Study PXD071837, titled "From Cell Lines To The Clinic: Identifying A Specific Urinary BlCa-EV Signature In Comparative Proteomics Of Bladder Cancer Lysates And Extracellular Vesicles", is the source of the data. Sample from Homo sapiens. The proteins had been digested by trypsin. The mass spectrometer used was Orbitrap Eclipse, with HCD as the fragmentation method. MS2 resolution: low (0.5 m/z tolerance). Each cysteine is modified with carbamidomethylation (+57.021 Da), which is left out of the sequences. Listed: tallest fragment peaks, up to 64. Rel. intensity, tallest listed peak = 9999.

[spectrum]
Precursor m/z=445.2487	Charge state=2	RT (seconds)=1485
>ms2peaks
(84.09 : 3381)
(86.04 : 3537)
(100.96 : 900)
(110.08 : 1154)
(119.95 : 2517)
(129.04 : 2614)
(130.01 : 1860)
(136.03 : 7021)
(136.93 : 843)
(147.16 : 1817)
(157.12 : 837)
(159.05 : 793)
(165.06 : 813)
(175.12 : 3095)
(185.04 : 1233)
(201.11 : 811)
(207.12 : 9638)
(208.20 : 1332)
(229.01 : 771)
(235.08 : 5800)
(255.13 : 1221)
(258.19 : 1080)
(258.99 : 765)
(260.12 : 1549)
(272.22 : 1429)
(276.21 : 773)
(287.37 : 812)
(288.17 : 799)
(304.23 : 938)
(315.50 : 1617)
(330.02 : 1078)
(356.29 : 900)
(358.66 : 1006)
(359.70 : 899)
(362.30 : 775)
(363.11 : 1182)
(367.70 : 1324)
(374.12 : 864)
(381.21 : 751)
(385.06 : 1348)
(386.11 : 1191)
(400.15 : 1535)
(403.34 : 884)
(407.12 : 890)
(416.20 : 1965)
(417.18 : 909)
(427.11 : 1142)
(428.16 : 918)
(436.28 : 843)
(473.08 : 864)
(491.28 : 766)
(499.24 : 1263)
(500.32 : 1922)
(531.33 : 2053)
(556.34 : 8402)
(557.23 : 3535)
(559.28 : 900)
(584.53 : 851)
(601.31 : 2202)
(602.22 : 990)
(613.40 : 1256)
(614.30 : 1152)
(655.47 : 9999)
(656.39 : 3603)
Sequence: AYVGNLPR
Estimated confidence: 99%
Modified residues: none; Molecular formula: C40H64N12O11; Calculated mass: 888.4818 Da; Intensity explained: 52%; Bond coverage: 5 of 7; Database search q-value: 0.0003; Organism: Homo sapiens; Order taken from the database: A1-Y2, N5-L6
Identified fragments: y6 = 655.47, a2 = 207.12, y5 = 556.34, imm. Y = 136.03, b2 = 235.08, y6+i = 656.39, imm. L/I = 86.04, y5+i = 557.23, y1 = 175.12, b6-NH3 = 601.31, y2 = 272.22, y4 = 499.24, y2-NH3 = 255.13, b6-NH3+i = 602.22, p-H2O²⁺ = 436.28, y1-H2O = 157.12